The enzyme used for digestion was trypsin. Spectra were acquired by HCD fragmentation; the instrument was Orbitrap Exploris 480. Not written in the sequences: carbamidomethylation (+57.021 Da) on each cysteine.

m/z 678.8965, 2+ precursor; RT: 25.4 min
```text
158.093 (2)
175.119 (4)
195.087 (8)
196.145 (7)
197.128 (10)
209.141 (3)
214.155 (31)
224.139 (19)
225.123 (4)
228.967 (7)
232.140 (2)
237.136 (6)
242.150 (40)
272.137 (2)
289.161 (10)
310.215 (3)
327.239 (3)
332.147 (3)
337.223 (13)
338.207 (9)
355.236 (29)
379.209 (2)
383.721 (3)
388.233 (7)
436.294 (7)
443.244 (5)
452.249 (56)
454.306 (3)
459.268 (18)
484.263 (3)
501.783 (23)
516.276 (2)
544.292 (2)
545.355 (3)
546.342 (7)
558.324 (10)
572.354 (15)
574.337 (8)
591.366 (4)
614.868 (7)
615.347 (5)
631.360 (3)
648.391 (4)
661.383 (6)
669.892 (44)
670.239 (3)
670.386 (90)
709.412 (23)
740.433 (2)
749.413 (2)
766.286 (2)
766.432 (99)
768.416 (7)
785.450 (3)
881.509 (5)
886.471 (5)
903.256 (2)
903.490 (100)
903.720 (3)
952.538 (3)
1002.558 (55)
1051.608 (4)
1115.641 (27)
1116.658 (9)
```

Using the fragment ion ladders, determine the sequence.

At charge 2+, a precursor m/z of 678.8965 gives a neutral mass of 1355.778 Da.

Take water plus a proton (19.018) as the start and read the y series from the C-terminus:
y1 175.119: +156.101 = R
y2 232.140: +57.021 = G
y3 289.161: +57.021 = G
y4 388.233: +99.072 = V
y5 459.268: +71.035 = A
y6 572.354: +113.086 = L/I
y7 709.412: +137.058 = H
y8 766.432: +57.020 = G
y9 903.490: +137.058 = H
y10 1002.558: +99.068 = V
y11 1115.641: +113.083 = L/I
MH+ - last y ion: 241.14 = a gap (could be L/I + Q, in either order)

b series from the N-terminal end, starting value H+ (1.007):
b2 242.150: +241.143 = a gap (could be L/I + Q, in either order)
b3 355.236: +113.086 = L/I
b4 454.306: +99.070 = V
b5 591.366: +137.060 = H
b6 648.391: +57.025 = G
b7 785.450: +137.059 = H

Result: (241.143 Da)LVHGHLAVGGR, incomplete where a mass is shown. Any L could be I.

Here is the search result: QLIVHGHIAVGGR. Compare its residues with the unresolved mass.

241.143 Da is QL, whose residues add up to 241.143.
Its calculated mass is 1355.779 Da, and the precursor gives 1355.778.

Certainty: confident
Ions assigned: y1 at 175.119 | y2 at 232.140 | y3 at 289.161 | y4 at 388.233 | y5 at 459.268 | y6 at 572.354 | y7 at 709.412 | y8 at 766.432 | y8++ at 383.721 | y9 at 903.490 | y9++ at 452.249 | y10 at 1002.558 | y10++ at 501.783 | y11 at 1115.641 | y11++ at 558.324 | y12++ at 614.868 | b2 at 242.150 | b3 at 355.236 | b4 at 454.306 | b5 at 591.366 | b6 at 648.391 | b7 at 785.450 | y1-NH3 at 158.093 | y3-NH3 at 272.137 | y8-NH3 at 749.413 | y9-NH3 at 886.471 | b2-H2O at 224.139 | b2-NH3 at 225.123 | b3-H2O at 337.223 | b3-NH3 at 338.207 | b4-H2O at 436.294 | b5-NH3 at 574.337 | b6-NH3 at 631.360 | b7-NH3 at 768.416 | b8-NH3 at 881.509 | b9-NH3 at 952.538 | b10-NH3 at 1051.608 | a2 at 214.155 | a3 at 327.239 | parent-H2O++ at 669.892 | parent-NH3++ at 670.386 | internal HG at 195.087 | internal VH-CO at 209.141 | internal VH at 237.136 | internal HGH at 332.147 | internal GHIA at 379.209